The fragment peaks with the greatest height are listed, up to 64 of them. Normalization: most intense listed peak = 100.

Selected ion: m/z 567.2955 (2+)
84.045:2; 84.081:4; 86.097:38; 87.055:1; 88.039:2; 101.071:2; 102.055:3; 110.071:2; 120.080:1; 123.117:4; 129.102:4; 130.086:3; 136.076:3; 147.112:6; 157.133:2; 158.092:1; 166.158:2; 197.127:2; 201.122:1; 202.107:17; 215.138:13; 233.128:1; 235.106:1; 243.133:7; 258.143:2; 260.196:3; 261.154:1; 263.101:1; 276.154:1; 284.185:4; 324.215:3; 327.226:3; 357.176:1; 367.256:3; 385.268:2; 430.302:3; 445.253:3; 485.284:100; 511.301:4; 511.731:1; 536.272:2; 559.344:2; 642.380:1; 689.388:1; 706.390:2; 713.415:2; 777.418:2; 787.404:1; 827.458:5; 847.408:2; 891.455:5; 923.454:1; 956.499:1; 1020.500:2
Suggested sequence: LENAM(ox)EGLIK, very high
Formula: C48H84N12O17S
Calculated monoisotopic mass: 1132.5798 Da
Precursor error: -3.0 ppm
Backbone bonds with an ion: 7 of 9
Source protein: Protein S100-A1 isoform X1 (s100a1, A0AC58HGB7)
Residues: 5-14
Taxon: Danio rerio
Residues whose order the peaks leave open: A4-M5, G7-L8
Fragment matches:
84.045: imm. E-H2O
84.081: imm. K-NH3
86.097: imm. L/I
87.055: imm. N
102.055: imm. E
129.102: y1-H2O
130.086: y1-NH3
147.112: y1
215.138: a2
243.133: b2
260.196: y2
357.176: b3
430.302: y4
559.344: y5
642.380: y6-CH4SO
713.415: y7-CH4SO
777.418: y7
827.458: y8-CH4SO
891.455: y8
956.499: y9-CH4SO
1020.500: y9

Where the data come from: The sample derives from Danio rerio. Conditions of this sample: material: whole brain homogenate. Protein cleavage by trypsin. The measurements were made on Q Exactive.